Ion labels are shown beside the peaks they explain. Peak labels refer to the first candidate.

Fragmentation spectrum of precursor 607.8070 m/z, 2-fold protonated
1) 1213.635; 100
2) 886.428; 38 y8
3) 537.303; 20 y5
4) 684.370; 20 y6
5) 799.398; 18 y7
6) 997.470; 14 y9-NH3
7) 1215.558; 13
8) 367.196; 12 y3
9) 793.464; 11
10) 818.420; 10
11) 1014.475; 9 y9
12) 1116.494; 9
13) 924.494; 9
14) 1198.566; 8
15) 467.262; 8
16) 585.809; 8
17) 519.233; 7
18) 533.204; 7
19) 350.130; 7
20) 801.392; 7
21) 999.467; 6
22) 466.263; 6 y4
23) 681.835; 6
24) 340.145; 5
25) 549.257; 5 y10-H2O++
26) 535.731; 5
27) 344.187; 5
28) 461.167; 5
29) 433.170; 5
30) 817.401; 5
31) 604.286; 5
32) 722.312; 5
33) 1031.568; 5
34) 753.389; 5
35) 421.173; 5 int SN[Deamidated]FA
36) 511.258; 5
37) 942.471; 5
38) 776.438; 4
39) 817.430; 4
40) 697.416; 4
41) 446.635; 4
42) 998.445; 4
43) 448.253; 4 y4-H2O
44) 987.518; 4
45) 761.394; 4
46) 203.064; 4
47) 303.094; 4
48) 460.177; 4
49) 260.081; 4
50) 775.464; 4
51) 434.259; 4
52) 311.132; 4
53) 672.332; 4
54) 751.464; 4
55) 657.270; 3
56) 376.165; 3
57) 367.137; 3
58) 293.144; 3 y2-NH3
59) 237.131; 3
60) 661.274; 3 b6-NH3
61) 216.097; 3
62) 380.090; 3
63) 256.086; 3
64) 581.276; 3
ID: VTQSN[Deamidated]FAVGYK
Estimated confidence: near certain
Molecular formula: C55H83N13O18
Precursor mass error: +1.3 ppm
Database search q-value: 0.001
Protein match: Non-selective voltage-gated ion channel VDAC1 (Vdac1, Q60932)
Species: Mus musculus
Precursor neutral mass: 1213.599 Da

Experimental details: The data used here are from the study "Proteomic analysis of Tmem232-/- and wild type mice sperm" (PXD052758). Taxon: Mus musculus. Sample details: material: sperm from caudal epididymis; time: 8 weeks old; multiplexed genotypes: Tmem232 knockout and wild type. The peptides result from digestion with trypsin. The mass spectrometer used for acquisition was timsTOF Pro. Fragments with a clear isotope pattern were recalculated as singly charged ions.